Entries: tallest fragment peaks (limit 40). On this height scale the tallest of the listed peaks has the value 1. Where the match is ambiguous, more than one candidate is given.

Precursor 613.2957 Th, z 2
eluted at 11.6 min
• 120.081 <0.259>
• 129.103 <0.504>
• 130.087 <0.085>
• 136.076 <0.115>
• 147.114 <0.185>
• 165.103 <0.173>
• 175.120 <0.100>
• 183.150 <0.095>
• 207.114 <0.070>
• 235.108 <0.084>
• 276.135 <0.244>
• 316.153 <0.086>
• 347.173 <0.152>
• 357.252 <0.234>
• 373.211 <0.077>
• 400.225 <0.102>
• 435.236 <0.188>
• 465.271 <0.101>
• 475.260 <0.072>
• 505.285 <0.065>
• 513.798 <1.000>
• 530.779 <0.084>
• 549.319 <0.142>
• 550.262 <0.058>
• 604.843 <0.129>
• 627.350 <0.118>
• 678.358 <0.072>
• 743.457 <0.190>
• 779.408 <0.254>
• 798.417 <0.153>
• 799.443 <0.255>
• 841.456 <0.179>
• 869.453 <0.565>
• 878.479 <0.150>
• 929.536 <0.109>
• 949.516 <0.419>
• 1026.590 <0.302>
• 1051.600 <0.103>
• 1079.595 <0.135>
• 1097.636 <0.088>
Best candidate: YAIQEM[Oxidation]TEPK (confidence 90%)
Mods: oxidation on M6 | Formula: C53H84N12O19S | Monoisotopic mass: 1224.5696 Da | Matched intensity: 15% | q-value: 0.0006 | Protein: 3-sulfolactaldehyde dehydrogenase (DEACI_1737, A0A8S0W4R4) | Position in protein: 458-467 | Species: Acididesulfobacillus acetoxydans | Neutral mass: 1224.577 Da | Order taken from the database: Y1-A2, I3-T7, E8-P9
What each peak is: 147.11 = y1, 373.21 = y3, 235.11 = b2, 129.10 = y1-H2O, 130.09 = y1-NH3, 207.11 = a2, 136.08 = imm. Y
Likely also present: FQAVTKDYPR, 2+, precursor 612.83. Ions: 175.12 = y1, 276.14 = b2, 347.17 = b3, 435.24 = y3, 550.26 = y4, 678.36 = y5, 779.41 = y6, 878.48 = y7, 949.52 = y8

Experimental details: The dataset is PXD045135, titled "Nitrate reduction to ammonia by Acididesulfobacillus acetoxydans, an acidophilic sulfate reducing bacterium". Organism of origin: Acididesulfobacillus acetoxydans. The sample: strain: DSM 29876; material: cells; medium: anoxic basal medium with glycerol and yeast extract; time: mid-exponential phase; treatment: sulfate as electron acceptor (20 mM sulfate). The proteins underwent trypsin digestion. Acquired on Orbitrap Exploris 480 with HCD.